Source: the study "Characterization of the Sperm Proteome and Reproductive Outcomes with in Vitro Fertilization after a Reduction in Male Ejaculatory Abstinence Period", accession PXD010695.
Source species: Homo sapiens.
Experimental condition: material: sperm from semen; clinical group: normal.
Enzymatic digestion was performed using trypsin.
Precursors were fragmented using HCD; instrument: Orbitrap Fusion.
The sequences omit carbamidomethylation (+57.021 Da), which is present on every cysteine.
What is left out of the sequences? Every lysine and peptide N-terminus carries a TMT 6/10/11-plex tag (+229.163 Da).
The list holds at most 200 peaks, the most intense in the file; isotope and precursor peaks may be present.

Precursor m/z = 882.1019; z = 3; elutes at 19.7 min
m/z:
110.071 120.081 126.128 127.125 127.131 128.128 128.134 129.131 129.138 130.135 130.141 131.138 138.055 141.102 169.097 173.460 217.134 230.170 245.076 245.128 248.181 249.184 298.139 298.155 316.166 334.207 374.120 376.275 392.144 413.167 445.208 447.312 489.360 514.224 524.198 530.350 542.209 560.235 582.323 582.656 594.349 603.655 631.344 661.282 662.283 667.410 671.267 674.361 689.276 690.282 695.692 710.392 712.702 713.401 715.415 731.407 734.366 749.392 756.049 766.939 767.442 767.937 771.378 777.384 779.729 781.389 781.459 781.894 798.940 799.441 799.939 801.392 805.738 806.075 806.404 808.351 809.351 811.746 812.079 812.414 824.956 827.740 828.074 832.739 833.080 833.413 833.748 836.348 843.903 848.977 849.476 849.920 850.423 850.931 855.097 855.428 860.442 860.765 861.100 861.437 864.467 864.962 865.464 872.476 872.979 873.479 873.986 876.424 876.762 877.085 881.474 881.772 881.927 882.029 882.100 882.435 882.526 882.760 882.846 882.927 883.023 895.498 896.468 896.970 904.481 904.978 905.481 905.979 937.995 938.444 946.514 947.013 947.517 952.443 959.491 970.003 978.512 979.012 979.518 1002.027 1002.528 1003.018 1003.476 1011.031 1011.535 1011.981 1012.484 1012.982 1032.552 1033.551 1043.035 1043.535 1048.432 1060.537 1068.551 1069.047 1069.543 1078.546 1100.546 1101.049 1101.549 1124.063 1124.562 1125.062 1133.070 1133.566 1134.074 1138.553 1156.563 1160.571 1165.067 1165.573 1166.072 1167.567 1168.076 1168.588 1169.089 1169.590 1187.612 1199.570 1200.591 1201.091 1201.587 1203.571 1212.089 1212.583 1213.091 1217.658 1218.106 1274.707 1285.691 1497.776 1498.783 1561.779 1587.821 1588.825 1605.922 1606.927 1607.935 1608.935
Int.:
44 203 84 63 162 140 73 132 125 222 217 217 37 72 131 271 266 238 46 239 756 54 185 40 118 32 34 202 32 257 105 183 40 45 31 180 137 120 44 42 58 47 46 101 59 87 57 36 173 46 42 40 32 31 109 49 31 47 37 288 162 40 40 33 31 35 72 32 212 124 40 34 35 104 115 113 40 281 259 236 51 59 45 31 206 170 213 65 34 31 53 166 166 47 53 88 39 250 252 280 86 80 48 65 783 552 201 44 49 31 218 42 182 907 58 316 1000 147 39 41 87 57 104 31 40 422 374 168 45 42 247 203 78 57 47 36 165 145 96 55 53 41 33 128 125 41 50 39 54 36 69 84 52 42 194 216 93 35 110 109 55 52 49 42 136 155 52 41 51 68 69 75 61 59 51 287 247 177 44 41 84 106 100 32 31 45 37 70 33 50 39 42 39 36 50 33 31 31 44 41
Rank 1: FPAEDEFPDLSAHNNHM(+15.99)AK
Confidence: 90%
Runners-up: nothing close
Formula: C111[13C]8H176N28[15N]2O36S | Theoretical neutral mass: 2643.2793 Da | Precursor mass error: +1.7 ppm | Bond coverage: 6 of 18 | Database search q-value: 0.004 | From protein: Creatine kinase B-type (CKB, P12277) | Position in protein: 14-32 | Precursor neutral mass: 2643.284 Da
Interpreted peaks: 110.07 imm H, 120.08 imm F, 126.13 reporter, 127.13 reporter, 127.13 reporter, 128.13 reporter, 128.13 reporter, 129.13 reporter, 129.14 reporter, 130.14 reporter, 130.14 reporter, 131.14 reporter, 230.17 tag ion, 376.28 y1, 447.31 y2, 530.35 y3-CH4SO, 594.35 y3, 667.41 y4-CH4SO, 674.36 b4, 731.41 y4, 771.38 b5-H2O, 781.39 y12-H2O++, 781.89 y12-H2O++ M+1, 860.77 parent-CH4SO+++, 861.10 parent-CH4SO+++ M+1, 861.44 parent-CH4SO+++ M+2, 876.42 parent-NH3+++, 876.76 parent-NH3+++ M+1, 882.10 parent+++, 895.50 y6-CH4SO, 959.49 y6, 1032.55 y7-CH4SO, 1033.55 y7-CH4SO M+1, 1561.78 y12-H2O